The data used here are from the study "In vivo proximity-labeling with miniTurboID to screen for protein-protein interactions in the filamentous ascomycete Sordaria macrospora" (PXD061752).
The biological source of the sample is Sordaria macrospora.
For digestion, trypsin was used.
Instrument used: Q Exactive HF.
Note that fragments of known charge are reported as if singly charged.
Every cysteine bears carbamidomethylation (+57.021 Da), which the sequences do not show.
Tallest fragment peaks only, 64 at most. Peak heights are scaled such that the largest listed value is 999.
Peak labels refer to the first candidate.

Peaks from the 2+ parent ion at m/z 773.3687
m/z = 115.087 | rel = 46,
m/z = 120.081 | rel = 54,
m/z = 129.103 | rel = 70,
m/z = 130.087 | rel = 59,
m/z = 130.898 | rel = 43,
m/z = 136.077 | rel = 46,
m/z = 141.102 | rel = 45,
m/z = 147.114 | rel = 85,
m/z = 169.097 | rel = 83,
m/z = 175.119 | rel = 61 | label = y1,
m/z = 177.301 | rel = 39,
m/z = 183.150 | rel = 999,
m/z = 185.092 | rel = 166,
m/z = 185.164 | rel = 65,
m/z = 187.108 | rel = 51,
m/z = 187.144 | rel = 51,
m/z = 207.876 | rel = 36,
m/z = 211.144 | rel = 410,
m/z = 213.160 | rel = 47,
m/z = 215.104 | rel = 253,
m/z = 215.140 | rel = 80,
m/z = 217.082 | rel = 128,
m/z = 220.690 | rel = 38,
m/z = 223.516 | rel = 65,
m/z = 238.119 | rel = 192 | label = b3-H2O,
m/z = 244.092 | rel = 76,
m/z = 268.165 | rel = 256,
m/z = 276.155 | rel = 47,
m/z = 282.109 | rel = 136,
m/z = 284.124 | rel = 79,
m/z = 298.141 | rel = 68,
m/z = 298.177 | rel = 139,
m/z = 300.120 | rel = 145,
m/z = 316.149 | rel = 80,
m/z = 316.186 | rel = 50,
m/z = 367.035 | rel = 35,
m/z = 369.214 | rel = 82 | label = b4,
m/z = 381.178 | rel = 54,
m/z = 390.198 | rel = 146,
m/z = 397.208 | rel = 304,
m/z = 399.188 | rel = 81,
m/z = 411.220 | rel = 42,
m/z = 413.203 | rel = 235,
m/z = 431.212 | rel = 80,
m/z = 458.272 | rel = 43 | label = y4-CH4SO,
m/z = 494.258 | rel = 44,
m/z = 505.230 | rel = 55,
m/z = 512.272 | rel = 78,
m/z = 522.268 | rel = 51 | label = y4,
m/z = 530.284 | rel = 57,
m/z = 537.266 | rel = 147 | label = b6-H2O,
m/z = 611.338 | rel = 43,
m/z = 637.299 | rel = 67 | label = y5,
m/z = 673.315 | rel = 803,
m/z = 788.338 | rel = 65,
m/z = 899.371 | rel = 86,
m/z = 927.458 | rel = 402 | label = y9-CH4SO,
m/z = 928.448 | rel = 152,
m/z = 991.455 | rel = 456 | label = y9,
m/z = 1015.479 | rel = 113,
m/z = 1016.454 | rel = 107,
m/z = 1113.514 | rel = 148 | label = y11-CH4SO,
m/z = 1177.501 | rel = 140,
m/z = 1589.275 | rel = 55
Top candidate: GTPIGEPAADDSLM[Oxidation]R, 90%
Modifications: oxidation on M14
Formula: C63H104N18O25S
Backbone bonds with an ion: 5 of 14
Residues the ladder does not order: G1-I4, G5-E6, P7-D10, S12-M14